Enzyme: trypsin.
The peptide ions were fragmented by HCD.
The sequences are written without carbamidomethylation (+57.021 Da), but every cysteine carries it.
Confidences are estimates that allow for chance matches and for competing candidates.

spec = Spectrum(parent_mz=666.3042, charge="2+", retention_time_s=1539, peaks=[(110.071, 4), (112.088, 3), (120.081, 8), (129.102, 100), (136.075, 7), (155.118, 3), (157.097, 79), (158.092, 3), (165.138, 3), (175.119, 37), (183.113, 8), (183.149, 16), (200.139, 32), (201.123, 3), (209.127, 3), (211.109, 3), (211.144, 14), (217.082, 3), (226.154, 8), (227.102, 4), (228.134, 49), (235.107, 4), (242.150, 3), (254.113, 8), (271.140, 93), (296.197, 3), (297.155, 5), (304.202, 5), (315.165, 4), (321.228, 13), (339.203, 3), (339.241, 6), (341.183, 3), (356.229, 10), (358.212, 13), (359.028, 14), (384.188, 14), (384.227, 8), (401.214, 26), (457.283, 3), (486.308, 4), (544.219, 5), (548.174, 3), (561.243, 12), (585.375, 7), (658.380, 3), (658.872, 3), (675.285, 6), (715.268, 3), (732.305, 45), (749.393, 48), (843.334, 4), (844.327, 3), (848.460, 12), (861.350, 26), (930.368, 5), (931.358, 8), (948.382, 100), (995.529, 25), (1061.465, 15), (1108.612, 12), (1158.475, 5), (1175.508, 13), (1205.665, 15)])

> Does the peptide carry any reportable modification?
Yes, the following: carbamylation on the N-terminus.

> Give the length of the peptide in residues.
Its length is 11 residues.

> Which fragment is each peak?
y(1) +R (175.119) | y(3) +PE (401.214) | y(4) +C (561.243) | y(5) +N (675.285) | y(6) +G (732.305) | y(7) +E (861.350) | y(8) +S (948.382) | y(9) +I (1061.465) | y(10) +N (1175.508) | b(1) +(+43.01)-I (157.097) | b(2) +N (271.140) | b(3) +I (384.227) | y(1)-NH3 (158.092) | y(3)-NH3 (384.188) | y(4)-NH3 (544.219) | y(7)-H2O (843.334) | y(7)-NH3 (844.327) | y(8)-H2O (930.368) | y(8)-NH3 (931.358) | y(10)-NH3 (1158.475) | b(2)-NH3 (254.113) | a(1) (129.102) | a(3) (356.229) | int. IS-H2O (183.113) | int. NI-CO (200.139) | int. IS (201.123) | int. SE (217.082) | int. PE (227.102) | int. NI (228.134) | int. NIS-H2O (297.155) | int. NIS (315.165) | immonium R-NH3 (112.088)

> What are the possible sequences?
1) (+43.01)-INISEGNCPER (99%)

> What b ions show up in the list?
b1, b2 and b3.

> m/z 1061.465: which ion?
The peak at m/z 1061.465 is assigned to y(9), which represents the last 9 residues (ISEGNCPER), charge 1+.

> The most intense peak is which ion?
mz=129.102; ion=a(1); description=the first residue (I), charge 1+, minus CO